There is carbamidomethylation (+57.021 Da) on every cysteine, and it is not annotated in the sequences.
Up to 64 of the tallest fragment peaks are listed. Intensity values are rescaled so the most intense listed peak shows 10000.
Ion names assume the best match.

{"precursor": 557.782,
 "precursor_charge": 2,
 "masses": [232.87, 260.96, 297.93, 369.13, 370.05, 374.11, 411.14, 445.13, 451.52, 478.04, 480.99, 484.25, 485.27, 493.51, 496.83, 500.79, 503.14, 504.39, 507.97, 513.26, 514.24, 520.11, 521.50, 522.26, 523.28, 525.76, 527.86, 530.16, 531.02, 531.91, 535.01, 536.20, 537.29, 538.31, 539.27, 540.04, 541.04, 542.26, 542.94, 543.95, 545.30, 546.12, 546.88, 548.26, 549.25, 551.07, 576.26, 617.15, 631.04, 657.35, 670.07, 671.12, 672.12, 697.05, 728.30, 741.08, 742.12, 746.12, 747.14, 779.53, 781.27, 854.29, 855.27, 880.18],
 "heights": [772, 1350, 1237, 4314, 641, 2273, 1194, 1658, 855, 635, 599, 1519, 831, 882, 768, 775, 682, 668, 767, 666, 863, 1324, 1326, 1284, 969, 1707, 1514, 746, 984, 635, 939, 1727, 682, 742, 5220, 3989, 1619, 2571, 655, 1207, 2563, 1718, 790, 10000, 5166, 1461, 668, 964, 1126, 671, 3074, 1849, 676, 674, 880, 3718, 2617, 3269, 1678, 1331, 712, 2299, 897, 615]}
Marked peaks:
- 369.13: y3 +PPR
- 670.07: y6 +GED
- 741.08: y7 +A
- 854.29: y8 +L
- 260.96: b2 +M(+15.99)L
- 374.11: b3 +L
- 445.13: b4 +A
- 631.04: b6 +GE
- 746.12: b7 +D
- 484.25: y4 or y9 2+
- 370.05: y3 isotope
- 747.14: b7 isotope
- 855.27: y8 isotope
Best candidate: M(+15.99)LLAGEDPPR (firm)
Modified residues: oxidation on M1
Chemical formula: C47H79N13O16S
Calculated monoisotopic mass: 1113.5488 Da
Intensity explained: 27%
Backbone bonds with an ion: 5 of 9
Protein: Uncharacterized protein (KP509_13G045000, A0A8T2TD74)
Protein's organism: Ceratopteris richardii
Observed mass: 1113.549 Da

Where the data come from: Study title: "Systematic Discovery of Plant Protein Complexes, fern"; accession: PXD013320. In terms of species, the sample is from Ceratopteris richardii. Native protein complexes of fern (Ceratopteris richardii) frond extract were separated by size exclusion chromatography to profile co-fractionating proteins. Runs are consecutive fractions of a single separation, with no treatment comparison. Recorded for this sample: run type: fraction series; material: frond extract; extract: native extract, size exclusion chromatography. Digestion of the proteins employed trypsin. Measurements were performed with Orbitrap Fusion as the instrument. Fragments were measured at unit resolution, so match them within 0.5 m/z.